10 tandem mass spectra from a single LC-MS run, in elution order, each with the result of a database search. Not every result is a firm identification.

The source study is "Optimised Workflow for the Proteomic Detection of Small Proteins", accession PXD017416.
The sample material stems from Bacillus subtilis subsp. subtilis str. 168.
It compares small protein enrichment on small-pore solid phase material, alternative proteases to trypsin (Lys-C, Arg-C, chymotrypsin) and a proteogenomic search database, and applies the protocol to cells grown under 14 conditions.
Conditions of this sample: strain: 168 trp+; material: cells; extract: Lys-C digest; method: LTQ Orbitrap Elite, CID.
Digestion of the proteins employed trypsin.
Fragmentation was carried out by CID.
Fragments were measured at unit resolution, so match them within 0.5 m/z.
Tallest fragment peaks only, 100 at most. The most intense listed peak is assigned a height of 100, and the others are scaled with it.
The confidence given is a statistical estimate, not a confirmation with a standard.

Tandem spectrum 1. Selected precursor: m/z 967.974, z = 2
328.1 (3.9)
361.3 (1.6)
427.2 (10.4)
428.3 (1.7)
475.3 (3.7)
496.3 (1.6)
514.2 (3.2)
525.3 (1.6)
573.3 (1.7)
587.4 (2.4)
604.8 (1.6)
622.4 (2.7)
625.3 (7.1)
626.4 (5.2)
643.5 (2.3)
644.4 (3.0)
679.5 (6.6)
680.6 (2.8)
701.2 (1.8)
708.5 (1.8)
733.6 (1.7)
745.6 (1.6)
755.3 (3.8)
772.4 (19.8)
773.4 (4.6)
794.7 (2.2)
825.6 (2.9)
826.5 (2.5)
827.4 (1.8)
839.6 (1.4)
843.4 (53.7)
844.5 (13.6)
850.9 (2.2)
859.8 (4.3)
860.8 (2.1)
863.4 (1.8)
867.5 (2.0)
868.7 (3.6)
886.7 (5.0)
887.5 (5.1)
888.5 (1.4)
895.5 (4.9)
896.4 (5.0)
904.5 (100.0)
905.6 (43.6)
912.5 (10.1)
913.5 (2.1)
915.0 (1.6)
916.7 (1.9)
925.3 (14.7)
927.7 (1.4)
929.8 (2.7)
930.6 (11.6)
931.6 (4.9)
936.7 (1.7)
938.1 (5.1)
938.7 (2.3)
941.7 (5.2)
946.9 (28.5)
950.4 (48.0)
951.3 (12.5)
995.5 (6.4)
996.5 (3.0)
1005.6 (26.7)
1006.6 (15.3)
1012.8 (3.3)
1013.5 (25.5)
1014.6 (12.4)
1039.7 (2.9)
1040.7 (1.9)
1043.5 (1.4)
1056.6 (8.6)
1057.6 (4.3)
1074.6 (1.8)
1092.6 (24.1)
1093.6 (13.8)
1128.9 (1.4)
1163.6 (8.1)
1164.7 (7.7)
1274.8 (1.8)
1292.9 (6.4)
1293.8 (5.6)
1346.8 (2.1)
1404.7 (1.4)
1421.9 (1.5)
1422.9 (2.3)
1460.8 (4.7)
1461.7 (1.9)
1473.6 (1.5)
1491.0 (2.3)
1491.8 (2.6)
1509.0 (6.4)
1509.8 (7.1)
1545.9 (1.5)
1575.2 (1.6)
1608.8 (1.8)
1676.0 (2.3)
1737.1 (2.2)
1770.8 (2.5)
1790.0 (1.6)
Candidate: (+57.02)-AAQVSEEASTPQGFNTLK (moderate)
Labelled peaks: y8 (904.5); b8 (843.4); y8 M+1 (905.6); y9 (1005.6); b10-H2O (1013.5); y10 (1092.6); b7 (772.4); y9 M+1 (1006.6); y10 M+1 (1093.6); b8 M+1 (844.5); b10-H2O M+1 (1014.6); b9 (930.6); b4 (427.2); b9-H2O (912.5); y11 (1163.6); b6-H2O (625.3); y6 (679.5); y8-NH3 (887.5); b9 M+1 (931.6); b14 (1460.8); b7 M+1 (773.4); b3 (328.1); b7-NH3 (755.3); y4 (475.3); y16^2 (868.7); b5 (514.2); b8-H2O (825.6); y6 M+1 (680.6); y5 (622.4); y14-NH3 (1491.8); b17-H2O (1770.8); b6 (643.5); b14 M+1 (1461.7); b4 M+1 (428.3); b5-H2O (496.3); y3 (361.3); y8-NH3 M+1 (888.5)

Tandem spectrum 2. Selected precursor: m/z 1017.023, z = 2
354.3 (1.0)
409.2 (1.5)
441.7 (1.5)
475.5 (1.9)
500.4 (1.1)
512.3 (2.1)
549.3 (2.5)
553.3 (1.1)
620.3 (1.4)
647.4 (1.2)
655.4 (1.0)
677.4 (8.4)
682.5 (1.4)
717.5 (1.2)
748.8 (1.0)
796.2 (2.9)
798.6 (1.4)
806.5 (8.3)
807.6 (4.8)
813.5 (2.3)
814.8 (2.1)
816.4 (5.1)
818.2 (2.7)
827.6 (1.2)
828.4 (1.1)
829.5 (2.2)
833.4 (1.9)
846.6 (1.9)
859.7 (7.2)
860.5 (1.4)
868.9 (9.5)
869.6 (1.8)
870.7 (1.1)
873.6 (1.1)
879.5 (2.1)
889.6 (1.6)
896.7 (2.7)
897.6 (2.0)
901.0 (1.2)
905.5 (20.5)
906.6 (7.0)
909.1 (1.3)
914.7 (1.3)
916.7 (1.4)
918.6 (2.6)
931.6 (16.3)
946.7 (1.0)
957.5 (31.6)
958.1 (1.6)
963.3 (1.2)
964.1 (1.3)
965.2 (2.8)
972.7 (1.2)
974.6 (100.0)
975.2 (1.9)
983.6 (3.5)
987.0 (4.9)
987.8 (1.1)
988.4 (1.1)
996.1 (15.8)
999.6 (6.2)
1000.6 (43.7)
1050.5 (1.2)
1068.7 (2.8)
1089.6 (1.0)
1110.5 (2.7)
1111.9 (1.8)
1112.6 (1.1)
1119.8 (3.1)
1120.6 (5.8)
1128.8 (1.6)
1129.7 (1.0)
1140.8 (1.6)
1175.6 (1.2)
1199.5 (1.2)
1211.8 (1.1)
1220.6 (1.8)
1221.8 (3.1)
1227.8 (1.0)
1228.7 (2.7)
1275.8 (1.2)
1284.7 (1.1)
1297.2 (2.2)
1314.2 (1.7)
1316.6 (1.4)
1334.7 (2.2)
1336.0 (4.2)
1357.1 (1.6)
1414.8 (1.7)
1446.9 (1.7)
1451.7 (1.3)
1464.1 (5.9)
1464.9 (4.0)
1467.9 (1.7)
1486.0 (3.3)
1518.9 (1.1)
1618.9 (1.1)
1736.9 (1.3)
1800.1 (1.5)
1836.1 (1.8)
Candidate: (+43.01)-VVVTKENTTIVEGAGETDK (moderate); VVVTK(+43.01)ENTTIVEGAGETDK (very low)
Labelled peaks (best match): y10-H2O (1000.6); y9 (905.5); y7 (677.4); y8 (806.5); y9 M+1 (906.6); y8 M+1 (807.6); y11 (1119.8); y5 (549.3); b7 (813.5); y13 (1334.7)

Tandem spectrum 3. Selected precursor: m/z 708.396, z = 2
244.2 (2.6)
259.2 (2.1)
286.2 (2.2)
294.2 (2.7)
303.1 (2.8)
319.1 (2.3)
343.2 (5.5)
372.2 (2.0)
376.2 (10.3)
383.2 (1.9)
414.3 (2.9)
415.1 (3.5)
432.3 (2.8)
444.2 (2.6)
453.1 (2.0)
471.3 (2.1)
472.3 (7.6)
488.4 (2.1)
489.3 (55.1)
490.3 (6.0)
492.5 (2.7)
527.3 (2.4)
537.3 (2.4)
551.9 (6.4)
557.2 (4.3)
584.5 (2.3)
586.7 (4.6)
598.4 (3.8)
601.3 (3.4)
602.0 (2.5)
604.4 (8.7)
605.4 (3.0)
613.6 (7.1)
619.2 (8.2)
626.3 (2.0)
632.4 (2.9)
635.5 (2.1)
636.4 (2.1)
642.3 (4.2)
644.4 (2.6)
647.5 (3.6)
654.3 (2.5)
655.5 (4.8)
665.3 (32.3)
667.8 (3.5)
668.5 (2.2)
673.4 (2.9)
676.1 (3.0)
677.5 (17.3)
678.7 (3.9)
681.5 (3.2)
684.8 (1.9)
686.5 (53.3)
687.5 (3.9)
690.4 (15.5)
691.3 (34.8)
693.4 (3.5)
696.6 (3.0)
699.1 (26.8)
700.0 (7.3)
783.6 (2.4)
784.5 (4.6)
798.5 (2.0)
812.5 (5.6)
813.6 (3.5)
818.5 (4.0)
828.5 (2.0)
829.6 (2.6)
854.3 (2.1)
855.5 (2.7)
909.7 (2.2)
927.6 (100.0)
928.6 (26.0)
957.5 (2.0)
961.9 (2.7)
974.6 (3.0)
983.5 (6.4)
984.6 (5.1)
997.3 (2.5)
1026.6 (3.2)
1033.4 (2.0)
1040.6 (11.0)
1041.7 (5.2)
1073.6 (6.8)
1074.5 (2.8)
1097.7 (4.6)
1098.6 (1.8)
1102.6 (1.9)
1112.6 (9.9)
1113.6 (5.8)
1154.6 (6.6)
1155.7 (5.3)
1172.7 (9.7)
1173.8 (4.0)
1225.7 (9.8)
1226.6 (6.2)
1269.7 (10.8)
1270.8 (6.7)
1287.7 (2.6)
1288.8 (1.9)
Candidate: (+57.02)-SVVVRTLDIGGDK (moderate)
Labelled peaks: b8 (927.6); y5 (489.3); precursor-H2O^2 (699.1); b8 M+1 (928.6); b9 (1040.6); b12 (1269.7); y4 (376.2); y11 (1172.7); y6 (604.4); y5-NH3 (472.3); y10 (1073.6); b12 M+1 (1270.8); y5 M+1 (490.3); b7 (812.5); b3 (343.2); b9 M+1 (1041.7); a7 (784.5); b10 (1097.7); y8 (818.5); y11 M+1 (1173.8); b5 (598.4); b7 M+1 (813.6); b6-H2O (681.5); y9 (974.6); y6 M+1 (605.4); a4 (414.3); y10 M+1 (1074.5); y3 (319.1); y5-H2O (471.3); y9-NH3 (957.5); b10 M+1 (1098.6)

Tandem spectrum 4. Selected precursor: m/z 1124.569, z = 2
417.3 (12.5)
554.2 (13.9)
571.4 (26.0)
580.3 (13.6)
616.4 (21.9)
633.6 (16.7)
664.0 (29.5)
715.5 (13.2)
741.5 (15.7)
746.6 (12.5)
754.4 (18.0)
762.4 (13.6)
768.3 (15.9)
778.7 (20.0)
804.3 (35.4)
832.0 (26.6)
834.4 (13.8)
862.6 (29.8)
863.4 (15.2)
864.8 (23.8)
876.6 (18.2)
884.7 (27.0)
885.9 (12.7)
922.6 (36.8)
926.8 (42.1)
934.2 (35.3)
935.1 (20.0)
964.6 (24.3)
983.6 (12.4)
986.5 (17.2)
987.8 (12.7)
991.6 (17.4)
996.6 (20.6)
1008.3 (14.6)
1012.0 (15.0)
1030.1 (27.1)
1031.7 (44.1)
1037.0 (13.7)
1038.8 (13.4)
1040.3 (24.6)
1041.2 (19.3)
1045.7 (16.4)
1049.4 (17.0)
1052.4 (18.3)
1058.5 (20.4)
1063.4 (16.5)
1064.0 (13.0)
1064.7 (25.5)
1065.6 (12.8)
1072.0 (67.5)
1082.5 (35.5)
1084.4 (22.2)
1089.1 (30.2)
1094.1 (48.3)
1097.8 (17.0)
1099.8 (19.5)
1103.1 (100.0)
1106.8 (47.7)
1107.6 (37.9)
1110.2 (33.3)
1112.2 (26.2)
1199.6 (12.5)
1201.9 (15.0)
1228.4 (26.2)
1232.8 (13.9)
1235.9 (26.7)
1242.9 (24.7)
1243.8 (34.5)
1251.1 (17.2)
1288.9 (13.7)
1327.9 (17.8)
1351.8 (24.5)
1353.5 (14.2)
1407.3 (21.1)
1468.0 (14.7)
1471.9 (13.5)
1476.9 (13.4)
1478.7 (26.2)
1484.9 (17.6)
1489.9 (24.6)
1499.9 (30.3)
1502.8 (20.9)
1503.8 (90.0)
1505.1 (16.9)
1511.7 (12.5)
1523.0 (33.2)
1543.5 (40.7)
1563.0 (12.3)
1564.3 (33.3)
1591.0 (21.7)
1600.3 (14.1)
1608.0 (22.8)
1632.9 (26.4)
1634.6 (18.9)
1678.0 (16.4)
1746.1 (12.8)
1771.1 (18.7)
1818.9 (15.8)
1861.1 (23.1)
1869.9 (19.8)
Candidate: DLNVESTGDTSAATK(+43.01)VGELVAK (very low); DLNVESTGDTSAATKVGELVAK(+43.01) (very low)
Labelled peaks (best match): b16 (1632.9); b5 (571.4); y15 (1489.9); y6 (616.4); y16 (1591.0); y10 (1058.5); y17 (1678.0); b18 (1818.9); b5-NH3 (554.2); y7 (715.5); y9 (987.8)

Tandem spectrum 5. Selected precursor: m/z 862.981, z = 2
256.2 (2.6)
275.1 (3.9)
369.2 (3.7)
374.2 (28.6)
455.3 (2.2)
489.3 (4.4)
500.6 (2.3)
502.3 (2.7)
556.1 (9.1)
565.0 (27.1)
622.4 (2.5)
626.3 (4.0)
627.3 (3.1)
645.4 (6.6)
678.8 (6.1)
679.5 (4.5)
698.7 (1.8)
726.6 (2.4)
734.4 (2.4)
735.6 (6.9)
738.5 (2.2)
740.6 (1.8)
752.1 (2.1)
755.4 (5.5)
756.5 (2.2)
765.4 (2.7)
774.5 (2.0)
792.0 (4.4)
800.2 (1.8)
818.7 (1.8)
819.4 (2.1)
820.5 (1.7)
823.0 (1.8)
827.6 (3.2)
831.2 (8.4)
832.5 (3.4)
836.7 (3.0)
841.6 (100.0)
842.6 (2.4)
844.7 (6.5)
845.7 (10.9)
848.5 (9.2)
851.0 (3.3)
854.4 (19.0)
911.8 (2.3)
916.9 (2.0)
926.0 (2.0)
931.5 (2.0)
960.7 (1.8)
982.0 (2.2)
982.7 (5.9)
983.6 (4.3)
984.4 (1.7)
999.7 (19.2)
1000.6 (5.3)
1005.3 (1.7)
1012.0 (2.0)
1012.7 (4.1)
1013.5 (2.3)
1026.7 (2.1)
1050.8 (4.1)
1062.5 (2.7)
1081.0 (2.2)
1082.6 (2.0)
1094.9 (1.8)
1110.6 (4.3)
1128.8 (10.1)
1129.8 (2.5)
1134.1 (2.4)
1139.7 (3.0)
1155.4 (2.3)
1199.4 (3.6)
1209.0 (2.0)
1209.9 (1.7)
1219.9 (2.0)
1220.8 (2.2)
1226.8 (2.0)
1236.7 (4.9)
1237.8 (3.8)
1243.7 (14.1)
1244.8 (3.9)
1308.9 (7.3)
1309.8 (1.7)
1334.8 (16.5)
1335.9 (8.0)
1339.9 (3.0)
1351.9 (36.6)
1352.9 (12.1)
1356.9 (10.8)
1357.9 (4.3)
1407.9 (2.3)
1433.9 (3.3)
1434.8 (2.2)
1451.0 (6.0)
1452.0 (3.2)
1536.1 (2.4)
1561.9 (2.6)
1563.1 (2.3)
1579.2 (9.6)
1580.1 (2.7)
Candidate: (+43.01)-VLILDEPTRGVDVGAK (high)
Labelled peaks: b12 (1351.9); y4 (374.2); y11^2 (565.0); y10 (999.7); precursor-H2O^2 (854.4); b12-NH3 (1334.8); y12 (1243.7); b12 M+1 (1352.9); y13 (1356.9); y11 (1128.8); b15 (1579.2); y11-H2O^2 (556.1); b12-NH3 M+1 (1335.9); y14^2 (735.6); y7 (645.4); b13 (1451.0); y10-NH3 (982.7); y10 M+1 (1000.6); y5 (489.3); y11-H2O (1110.6); y10-NH3 M+1 (983.6); y13 M+1 (1357.9); y12 M+1 (1244.8); b13-NH3 (1433.9); y13-NH3 (1339.9); b15 M+1 (1580.1); b15-NH3 (1561.9); y11 M+1 (1129.8); b6 (726.6); b15-NH3 M+1 (1563.1); b13-NH3 M+1 (1434.8); y12-NH3 (1226.8); b11-NH3 (1219.9)

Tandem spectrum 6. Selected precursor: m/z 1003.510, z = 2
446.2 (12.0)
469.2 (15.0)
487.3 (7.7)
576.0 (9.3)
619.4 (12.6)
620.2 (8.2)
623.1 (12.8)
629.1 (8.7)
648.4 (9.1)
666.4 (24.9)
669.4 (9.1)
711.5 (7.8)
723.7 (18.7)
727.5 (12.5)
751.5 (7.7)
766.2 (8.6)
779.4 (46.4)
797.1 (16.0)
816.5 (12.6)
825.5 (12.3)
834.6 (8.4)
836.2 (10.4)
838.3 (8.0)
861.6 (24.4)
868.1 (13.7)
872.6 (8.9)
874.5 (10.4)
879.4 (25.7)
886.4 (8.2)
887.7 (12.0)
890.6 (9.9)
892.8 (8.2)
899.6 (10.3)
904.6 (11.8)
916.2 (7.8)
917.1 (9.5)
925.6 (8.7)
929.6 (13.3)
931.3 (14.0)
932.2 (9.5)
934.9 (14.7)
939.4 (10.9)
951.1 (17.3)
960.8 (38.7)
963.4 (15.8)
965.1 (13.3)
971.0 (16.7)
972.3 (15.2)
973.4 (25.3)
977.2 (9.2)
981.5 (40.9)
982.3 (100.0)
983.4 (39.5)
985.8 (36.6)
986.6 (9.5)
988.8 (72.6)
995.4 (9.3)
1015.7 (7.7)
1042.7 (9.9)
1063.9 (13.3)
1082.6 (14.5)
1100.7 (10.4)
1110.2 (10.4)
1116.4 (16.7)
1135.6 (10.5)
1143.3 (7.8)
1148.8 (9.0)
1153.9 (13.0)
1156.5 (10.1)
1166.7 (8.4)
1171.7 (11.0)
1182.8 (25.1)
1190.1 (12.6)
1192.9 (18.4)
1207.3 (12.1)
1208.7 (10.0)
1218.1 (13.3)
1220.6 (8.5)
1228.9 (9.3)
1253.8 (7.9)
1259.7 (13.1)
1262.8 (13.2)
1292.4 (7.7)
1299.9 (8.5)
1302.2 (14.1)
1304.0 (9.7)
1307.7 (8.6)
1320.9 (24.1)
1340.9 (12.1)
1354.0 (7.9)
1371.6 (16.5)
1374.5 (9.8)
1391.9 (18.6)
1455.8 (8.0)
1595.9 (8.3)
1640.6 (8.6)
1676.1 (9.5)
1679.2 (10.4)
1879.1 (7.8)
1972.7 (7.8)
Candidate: ELDEQAQEK(+43.01)LIQDYLK (high)
Labelled peaks: y6 (779.4); y5 (666.4); y10 (1320.9); y11 (1391.9); y9 (1192.9); y8 (1063.9); b11 (1340.9); b6-NH3 (669.4); y5-H2O (648.4); b8-H2O (925.6); y7 (892.8); b4 (487.3); y12-H2O^2 (751.5)

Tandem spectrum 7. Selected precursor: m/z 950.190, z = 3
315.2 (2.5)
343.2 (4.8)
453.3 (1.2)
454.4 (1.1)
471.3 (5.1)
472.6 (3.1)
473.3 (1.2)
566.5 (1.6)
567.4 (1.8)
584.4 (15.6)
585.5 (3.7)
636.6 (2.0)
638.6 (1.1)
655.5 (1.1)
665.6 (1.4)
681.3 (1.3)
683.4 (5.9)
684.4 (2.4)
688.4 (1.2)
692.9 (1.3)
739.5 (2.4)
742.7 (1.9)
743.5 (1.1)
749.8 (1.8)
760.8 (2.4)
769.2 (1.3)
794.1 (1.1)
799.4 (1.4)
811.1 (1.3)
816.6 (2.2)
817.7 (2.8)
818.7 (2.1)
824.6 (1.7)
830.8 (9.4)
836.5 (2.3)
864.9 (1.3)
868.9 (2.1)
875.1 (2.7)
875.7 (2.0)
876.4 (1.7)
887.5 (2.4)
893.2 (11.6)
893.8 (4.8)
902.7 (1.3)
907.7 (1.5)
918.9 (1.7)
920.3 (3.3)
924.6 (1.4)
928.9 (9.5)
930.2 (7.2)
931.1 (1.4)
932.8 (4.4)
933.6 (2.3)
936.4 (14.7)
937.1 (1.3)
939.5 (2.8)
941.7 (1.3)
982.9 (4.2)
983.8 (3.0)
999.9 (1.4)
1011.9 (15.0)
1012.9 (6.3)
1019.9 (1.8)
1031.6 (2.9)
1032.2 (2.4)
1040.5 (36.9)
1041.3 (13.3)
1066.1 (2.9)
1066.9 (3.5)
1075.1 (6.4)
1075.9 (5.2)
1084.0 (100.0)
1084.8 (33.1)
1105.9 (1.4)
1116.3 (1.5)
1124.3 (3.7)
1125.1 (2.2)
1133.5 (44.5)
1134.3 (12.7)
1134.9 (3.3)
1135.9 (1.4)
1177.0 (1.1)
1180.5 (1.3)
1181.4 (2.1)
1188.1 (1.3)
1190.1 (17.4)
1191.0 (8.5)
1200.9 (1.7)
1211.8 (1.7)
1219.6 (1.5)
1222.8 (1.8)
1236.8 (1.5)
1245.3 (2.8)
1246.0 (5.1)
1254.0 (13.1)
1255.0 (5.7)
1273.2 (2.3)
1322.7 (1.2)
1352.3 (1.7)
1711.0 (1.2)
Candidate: (+43.01)-EGIQLVSGGTDNHLILVDLRSLGLTGK (high)
Labelled peaks: y21^2 (1084.0); y22^2 (1133.5); y20^2 (1040.5); y23^2 (1190.1); b5 (584.4); y19^2 (1011.9); y24^2 (1254.0); y26^3 (893.2); b6 (683.4); b4 (471.3); b3 (343.2); y17^2 (932.8); y22-H2O^2 (1124.3); b5 M+1 (585.5); y16^2 (875.1); a3 (315.2); b6 M+1 (684.4); y12^2 (636.6)

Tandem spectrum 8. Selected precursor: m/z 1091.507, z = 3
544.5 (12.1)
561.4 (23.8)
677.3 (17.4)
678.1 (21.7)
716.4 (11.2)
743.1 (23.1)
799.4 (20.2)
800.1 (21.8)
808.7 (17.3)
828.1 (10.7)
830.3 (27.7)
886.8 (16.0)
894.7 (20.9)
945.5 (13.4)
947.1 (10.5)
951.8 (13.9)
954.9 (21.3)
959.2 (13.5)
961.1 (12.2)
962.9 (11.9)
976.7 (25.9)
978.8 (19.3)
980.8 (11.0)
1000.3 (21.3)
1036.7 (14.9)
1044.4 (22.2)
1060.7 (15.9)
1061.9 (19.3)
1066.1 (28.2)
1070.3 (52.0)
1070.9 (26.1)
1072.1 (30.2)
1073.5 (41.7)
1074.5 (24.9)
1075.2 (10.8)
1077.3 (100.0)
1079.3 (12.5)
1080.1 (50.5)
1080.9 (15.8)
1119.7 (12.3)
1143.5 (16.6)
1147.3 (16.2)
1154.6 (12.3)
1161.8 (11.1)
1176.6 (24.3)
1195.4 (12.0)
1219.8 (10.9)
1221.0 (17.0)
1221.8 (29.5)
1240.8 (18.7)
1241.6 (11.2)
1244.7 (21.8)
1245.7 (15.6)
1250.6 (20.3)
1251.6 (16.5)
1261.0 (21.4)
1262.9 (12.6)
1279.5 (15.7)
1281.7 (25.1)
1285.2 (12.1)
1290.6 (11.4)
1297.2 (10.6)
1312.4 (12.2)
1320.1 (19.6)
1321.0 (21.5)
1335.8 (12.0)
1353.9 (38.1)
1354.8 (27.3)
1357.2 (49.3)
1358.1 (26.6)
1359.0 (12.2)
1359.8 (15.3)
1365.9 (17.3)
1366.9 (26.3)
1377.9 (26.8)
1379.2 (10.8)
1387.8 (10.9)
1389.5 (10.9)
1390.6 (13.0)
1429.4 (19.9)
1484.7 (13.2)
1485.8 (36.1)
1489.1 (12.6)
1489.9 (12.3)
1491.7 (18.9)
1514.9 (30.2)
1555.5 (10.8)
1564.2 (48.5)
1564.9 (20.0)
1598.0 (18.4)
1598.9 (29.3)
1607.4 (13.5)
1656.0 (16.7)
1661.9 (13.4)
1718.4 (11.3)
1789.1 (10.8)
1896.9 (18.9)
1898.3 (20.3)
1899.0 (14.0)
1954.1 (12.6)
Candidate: (+43.01)-AFNEDPDTHAVIMIGEIGGTAEEEAAEWVK (moderate)
Labelled peaks: b9 (1070.3); y9-NH3 (1073.5); b12 (1353.9); b12 M+1 (1354.8); y9-NH3 M+1 (1074.5); y4 (561.4); b13^2 (743.1); y11-H2O (1244.7); b17 (1896.9); b11 (1240.8); b14 (1598.0); y11-H2O M+1 (1245.7); y13-NH3 (1359.8); b13 (1484.7); y11 (1262.9); b18 (1954.1); b25-H2O^2 (1312.4); b12-H2O (1335.8); y10 (1161.8); y17 (1789.1); b15^2 (828.1)

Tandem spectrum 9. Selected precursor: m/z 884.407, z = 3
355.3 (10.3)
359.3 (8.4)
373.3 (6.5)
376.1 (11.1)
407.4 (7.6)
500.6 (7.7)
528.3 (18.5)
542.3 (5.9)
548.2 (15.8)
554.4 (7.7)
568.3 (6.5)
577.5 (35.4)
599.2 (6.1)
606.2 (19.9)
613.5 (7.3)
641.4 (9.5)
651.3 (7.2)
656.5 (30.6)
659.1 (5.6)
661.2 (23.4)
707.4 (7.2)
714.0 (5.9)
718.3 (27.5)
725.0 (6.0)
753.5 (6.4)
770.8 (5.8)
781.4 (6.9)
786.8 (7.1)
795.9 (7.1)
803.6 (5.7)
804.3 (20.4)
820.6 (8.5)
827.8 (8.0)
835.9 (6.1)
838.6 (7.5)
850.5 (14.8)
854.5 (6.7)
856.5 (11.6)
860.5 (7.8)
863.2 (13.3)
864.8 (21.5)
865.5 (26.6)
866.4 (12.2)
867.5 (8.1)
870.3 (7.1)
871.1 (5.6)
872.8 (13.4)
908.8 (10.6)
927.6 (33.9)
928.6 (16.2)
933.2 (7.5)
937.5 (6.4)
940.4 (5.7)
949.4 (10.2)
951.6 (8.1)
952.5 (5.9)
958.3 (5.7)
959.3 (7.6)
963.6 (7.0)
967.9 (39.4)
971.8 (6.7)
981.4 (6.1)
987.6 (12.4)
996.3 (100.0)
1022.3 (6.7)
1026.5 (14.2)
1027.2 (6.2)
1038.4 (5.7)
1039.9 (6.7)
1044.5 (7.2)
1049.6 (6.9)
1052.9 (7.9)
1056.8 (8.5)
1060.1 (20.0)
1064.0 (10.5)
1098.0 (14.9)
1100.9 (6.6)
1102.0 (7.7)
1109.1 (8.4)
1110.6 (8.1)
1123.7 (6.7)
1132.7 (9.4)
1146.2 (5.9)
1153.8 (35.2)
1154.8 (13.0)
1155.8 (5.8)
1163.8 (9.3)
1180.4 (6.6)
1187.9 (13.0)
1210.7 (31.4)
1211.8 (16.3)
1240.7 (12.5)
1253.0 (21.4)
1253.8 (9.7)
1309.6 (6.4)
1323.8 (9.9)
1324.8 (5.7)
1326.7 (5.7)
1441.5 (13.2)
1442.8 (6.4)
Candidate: (+43.01)-EMEDLGFSDFNLGPEPEFFLFK (high)
Labelled peaks: y17^2 (996.3); y16^2 (967.9); y9^2 (577.5); y9 (1153.8); y7 (927.6); y10 (1210.7); b6 (718.3); b7 (865.5); b5 (661.2); b21^2 (1253.0); y10 M+1 (1211.8); y7 M+1 (928.6); b4 (548.2); y14^2 (850.5); b15^2 (863.2); b12 (1441.5); y9 M+1 (1154.8); b7 M+1 (866.4); y11 (1323.8); y8 (1056.8); y4 (554.4); y3 (407.4); y11 M+1 (1324.8)

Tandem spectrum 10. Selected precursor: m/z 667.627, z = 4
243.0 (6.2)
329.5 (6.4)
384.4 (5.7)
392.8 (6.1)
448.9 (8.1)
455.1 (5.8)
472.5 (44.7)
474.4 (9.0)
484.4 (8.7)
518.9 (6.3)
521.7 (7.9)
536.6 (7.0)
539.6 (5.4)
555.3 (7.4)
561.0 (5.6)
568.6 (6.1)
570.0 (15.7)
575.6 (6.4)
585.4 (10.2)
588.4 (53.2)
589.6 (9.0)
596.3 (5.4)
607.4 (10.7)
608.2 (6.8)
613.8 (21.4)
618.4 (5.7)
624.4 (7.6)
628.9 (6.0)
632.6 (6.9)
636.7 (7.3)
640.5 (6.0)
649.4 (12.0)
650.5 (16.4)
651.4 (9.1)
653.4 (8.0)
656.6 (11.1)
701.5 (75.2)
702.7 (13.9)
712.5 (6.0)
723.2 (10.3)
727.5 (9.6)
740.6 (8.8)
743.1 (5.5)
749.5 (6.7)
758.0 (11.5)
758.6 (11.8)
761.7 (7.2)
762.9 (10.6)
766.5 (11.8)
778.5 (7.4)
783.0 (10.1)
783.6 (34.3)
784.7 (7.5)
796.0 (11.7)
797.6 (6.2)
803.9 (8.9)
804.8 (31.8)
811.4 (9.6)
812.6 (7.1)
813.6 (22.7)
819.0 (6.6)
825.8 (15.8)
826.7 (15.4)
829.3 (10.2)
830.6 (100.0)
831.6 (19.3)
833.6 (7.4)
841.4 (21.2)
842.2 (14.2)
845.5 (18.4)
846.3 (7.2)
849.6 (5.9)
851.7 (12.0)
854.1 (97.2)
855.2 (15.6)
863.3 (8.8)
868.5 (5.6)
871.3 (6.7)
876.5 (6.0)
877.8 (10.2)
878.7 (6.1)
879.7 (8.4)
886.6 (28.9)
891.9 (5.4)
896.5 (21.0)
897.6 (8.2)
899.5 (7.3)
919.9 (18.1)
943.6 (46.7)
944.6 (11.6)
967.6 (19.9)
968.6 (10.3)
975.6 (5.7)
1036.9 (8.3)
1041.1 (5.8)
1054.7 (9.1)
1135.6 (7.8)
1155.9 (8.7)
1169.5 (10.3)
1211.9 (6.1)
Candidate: ALNIEEIIASVK(+43.01)EATVLELNDLVK (high)
Labelled peaks: y7 (830.6); b16-H2O^2 (854.1); y6 (701.5); y5 (588.4); y8 (943.6); y8^2 (472.5); b7 (783.6); y16^2 (886.6); b15^2 or y7-NH3 (813.6); b8 (896.5); b9 (967.6); y7 M+1 (831.6); b17^2 (919.9); b7-NH3 (766.5); y8 M+1 (944.6); y13^2 (758.0); b14^2 (762.9); b9 M+1 (968.6); b13^2 (727.5); b10 (1054.7); y4 (474.4); b16^2 (863.3); b8 M+1 (897.6); b7 M+1 (784.7); b22^2 (1211.9)